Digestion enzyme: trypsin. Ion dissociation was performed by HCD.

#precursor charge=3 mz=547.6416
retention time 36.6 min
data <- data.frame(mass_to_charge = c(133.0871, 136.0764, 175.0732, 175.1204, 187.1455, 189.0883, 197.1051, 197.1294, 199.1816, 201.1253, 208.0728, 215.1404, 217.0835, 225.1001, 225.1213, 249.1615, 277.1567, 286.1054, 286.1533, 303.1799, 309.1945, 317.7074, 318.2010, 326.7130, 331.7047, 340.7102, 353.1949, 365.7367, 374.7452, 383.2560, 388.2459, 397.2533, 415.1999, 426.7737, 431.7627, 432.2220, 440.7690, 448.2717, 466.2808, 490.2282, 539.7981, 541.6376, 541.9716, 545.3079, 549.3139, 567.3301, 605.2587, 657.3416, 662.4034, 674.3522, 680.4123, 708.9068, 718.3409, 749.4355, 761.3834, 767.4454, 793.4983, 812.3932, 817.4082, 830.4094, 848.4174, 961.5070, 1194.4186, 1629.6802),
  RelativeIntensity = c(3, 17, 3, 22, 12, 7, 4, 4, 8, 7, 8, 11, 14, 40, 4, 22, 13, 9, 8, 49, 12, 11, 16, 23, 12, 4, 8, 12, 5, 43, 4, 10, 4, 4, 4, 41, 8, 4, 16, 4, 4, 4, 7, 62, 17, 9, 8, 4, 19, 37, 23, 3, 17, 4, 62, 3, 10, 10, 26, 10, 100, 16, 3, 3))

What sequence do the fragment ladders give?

Since the precursor at m/z 547.6416 has charge 3+, its neutral mass is 1639.903 Da.

y ions read from the C-terminal end; the starting point is water plus a proton (19.018):
y1 175.1204: +156.1026 = R
y2 303.1799: +128.0595 = Q
y3 432.2220: +129.0421 = E
y4 545.3079: +113.0859 = L/I
y5 674.3522: +129.0443 = E
y6 761.3834: +87.0312 = S
y7 848.4174: +87.0340 = S
y8 961.5070: +113.0896 = L/I
Spacing between the final y ion and MH+: 679.40 = a stretch that the mass alone does not identify

Beginning at a proton (1.007), read the b ions from the N-terminus:
b2 225.1001: +224.0928 = a gap, perhaps H + S
b3 353.1949: +128.0948 = K
b4 466.2808: +113.0859 = L/I
b5 567.3301: +101.0493 = T
b6 680.4123: +113.0822 = L/I
b7 793.4983: +113.0860 = L/I

Sequence with mass gaps: <224.0928>KLTLLSSELEQR. I and L are not distinguished.

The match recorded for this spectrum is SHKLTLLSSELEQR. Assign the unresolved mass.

SH weighs 224.091, for the gap of 224.0928.
Whole peptide: calculated 1639.889 Da, measured 1639.903.

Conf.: 99%
Fragment annotation: y(1) at 175.12 | y(2) at 303.18 | y(3) at 432.22 | y(4) at 545.31 | y(5) at 674.35 | y(6) at 761.38 | y(7) at 848.42 | y(8) at 961.51 | y(12)++ at 708.91 | b(2) at 225.10 | b(3) at 353.19 | b(4) at 466.28 | b(5) at 567.33 | b(6) at 680.41 | b(6)++ at 340.71 | b(7) at 793.50 | b(7)++ at 397.25 | b(8)++ at 440.77 | y(2)-NH3 at 286.15 | y(3)-NH3 at 415.20 | y(7)-H2O at 830.41 | b(4)-H2O at 448.27 | b(5)-H2O at 549.31 | b(6)-H2O at 662.40 | b(6)-H2O++ at 331.70 | b(7)-H2O++ at 388.25 | b(8)-H2O++ at 431.76 | b(10)-H2O++ at 539.80 | a(2) at 197.11 | precursor-H2O+++ at 541.64 | int SS at 175.07 | int LT-CO at 187.15 | int SE-CO at 189.09 | int LT-H2O at 197.13 | int LS at 201.13 | int LT at 215.14 | int SE at 217.08 | precursor-H2O+++ M+1 at 541.97